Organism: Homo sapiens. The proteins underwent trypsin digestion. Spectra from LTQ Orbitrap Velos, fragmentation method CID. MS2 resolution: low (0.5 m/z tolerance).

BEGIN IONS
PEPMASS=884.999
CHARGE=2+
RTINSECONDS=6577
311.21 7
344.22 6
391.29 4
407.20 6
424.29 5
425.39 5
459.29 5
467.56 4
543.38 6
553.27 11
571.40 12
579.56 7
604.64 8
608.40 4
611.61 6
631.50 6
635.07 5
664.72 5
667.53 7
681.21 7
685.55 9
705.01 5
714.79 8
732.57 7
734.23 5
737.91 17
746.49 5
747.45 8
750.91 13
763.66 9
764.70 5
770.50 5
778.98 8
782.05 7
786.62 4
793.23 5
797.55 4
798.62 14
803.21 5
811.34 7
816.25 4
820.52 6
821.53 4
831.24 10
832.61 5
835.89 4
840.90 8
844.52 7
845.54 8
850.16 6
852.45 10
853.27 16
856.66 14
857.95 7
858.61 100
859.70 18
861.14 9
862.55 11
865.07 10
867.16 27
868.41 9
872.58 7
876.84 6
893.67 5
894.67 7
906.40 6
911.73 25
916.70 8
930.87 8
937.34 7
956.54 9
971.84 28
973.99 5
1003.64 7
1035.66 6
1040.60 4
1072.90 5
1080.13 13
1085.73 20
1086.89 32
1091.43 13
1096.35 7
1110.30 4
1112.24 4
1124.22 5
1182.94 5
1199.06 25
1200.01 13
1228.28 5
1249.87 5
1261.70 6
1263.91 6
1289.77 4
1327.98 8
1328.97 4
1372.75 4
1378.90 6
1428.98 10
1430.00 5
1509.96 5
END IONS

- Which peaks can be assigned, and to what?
  571.40: b_5
667.53: b_6-NH3
798.62: b_7
858.61: y_7
859.70: y_7 isotope
893.67: b_8-H2O
894.67: b_8-NH3
911.73: b_8
971.84: y_8
1085.73: y_9
1249.87: b_11
1327.98: y_11
1328.97: y_11 isotope
1378.90: b_12
1428.98: y_12
1430.00: y_12 isotope
1509.96: b_13

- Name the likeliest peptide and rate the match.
  INITELNLPQLEMLK
Certainty: very high